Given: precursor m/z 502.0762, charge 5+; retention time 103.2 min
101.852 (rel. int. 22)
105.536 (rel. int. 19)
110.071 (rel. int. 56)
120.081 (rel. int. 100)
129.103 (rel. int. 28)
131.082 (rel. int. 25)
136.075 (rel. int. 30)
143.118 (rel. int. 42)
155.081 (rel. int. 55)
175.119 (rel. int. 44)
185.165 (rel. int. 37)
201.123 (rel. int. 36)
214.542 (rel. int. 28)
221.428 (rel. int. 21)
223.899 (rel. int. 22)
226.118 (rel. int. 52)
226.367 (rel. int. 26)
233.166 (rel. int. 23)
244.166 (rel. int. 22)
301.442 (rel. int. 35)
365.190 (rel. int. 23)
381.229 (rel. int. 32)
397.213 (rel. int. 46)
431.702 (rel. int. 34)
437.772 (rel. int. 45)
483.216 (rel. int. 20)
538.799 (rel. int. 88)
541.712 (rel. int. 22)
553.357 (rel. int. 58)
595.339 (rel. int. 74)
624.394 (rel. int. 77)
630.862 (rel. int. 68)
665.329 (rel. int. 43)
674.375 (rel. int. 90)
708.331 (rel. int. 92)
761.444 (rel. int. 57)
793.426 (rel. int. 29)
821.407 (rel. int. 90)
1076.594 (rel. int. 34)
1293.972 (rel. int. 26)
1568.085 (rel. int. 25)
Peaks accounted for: [(110.07, "imm(H)"), (143.12, "a2"), (155.08, "internal PG"), (175.12, "y1"), (201.12, "internal LS"), (226.12, "internal PGA"), (365.19, "b4"), (381.23, "y6(2+)"), (437.77, "y7(2+)"), (538.80, "y9(2+)"), (553.36, "y4"), (595.34, "y10(2+)"), (624.39, "y5"), (630.86, "y11(2+)"), (674.38, "y12(2+)"), (708.33, "b7"), (761.44, "y6"), (821.41, "b8"), (1076.59, "y9")]
Assignment: AVGHLDDLPGALSALSDLHAHKLR (prob. 0.99)
PTMs: none | Intensity explained: 62% | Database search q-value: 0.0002 | Measured neutral mass: 2505.345 Da | Order not shown by the fragments: A1-H4, L5-D7, P9-L12, S16-D17, H21-L23

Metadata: The analysed material came from Sus scrofa domesticus. enzyme=trypsin. The instrument in this experiment was Q Exactive HF; ions were fragmented by HCD.